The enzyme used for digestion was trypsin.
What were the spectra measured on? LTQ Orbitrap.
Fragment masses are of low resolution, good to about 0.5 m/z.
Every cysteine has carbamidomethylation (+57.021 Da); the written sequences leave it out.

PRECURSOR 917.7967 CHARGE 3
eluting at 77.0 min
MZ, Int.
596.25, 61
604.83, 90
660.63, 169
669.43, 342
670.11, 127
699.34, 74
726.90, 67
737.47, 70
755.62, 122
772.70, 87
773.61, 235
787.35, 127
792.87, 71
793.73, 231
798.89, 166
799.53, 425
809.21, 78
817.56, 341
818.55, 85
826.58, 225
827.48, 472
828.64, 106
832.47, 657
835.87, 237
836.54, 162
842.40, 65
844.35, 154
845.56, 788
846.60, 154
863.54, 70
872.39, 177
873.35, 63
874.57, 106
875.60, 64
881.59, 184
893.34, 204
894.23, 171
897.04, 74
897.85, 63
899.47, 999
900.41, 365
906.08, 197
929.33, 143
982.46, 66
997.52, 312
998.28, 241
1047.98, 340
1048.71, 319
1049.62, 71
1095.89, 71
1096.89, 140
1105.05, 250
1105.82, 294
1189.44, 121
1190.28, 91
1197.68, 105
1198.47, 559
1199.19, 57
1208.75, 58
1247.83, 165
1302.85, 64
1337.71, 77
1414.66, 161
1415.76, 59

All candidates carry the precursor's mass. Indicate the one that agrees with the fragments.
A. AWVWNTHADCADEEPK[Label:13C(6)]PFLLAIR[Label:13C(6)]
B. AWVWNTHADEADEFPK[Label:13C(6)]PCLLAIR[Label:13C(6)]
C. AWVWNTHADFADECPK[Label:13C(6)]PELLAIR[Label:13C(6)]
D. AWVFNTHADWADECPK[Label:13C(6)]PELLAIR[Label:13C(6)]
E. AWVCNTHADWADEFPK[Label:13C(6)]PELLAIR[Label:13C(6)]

Final answer: C, AWVWNTHADFADECPK[Label:13C(6)]PELLAIR[Label:13C(6)]. Per candidate, the matched b and y ions number 9 for A, 10 for B, 18 for C, 12 for D and 7 for E.

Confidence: 0.99
Interpreted peaks:
- y7, 817.56
- y9, 1048.71
- y10, 1208.75
- y10 2+, 604.83
- y11, 1337.71
- y11 2+, 669.43
- y12 2+, 726.90
- y14 2+, 835.87
- y15 2+, 893.34
- y16 2+, 929.33
- y17 2+, 997.52
- y18 2+, 1047.98
- y19 2+, 1105.05
- y20 2+, 1198.47
- y21 2+, 1247.83
- y21 3+, 832.47
- b12, 1414.66
- b13 2+, 772.70
- y20 3+ or y7-H2O, 799.53
- y7 isotope, 818.55
- y9 isotope, 1049.62
- b12 isotope, 1415.76